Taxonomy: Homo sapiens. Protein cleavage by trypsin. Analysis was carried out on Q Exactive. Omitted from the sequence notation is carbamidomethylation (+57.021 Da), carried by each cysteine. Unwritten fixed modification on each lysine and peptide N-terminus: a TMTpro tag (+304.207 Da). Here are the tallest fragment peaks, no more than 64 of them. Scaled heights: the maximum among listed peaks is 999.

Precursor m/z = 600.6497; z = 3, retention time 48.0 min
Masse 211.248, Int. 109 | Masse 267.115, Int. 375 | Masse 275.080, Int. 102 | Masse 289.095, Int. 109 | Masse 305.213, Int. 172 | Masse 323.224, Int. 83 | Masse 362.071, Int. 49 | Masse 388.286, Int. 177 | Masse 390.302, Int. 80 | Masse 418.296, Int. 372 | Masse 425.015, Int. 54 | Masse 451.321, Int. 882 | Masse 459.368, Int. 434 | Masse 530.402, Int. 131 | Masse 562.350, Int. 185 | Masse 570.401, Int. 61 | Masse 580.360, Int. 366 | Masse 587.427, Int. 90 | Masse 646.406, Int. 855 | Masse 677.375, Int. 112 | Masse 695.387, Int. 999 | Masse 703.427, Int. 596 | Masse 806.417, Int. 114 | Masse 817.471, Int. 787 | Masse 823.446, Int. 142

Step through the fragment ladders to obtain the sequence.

For the precursor at m/z 600.6497 in charge state 3+, the neutral mass is 1798.927 Da.

y ladder, starting at 19.018 for water plus a proton, read from the C-terminus:
y1 451.321: +432.303 = K(+304.21)
y2 580.360: +129.039 = E
y3 695.387: +115.027 = D
y4 823.446: +128.059 = Q
How far from the last y ion to MH+? 976.49 = a gap that this step does not resolve

Here is the b series, read from the N-terminus and starting from a proton (1.007):
b1 418.296: +417.289 = L/I with the terminal +304.21
b3 646.406: +228.110 = a gap (could be D + L/I, or E + V, or M + P, in either order)
b4 703.427: +57.021 = G
b5 817.471: +114.044 = N

b 817.471 plus y 823.446 differs from the neutral mass plus two protons by 160.02 = C(+57.02)

These singly charged ions give only part of the sequence: L[228.110 Da]GNCQDEK. L = Leu or Ile.

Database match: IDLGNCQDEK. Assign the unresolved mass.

228.110: DL, 228.111 by calculation
Whole peptide: calculated 1798.938 Da, measured 1798.927.

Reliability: high
Marked peaks: y3+ (695.387), y1+ (451.321), b3+ (646.406), b5+ (817.471), b4+ (703.427), b1+ (418.296), y2+ (580.360), y2-H2O+ (562.350), tag ion (305.213), y4+ (823.446), y4-NH3+ (806.417), y3-H2O+ (677.375), internal CQ (289.095), internal NC (275.080), a1+ (390.302)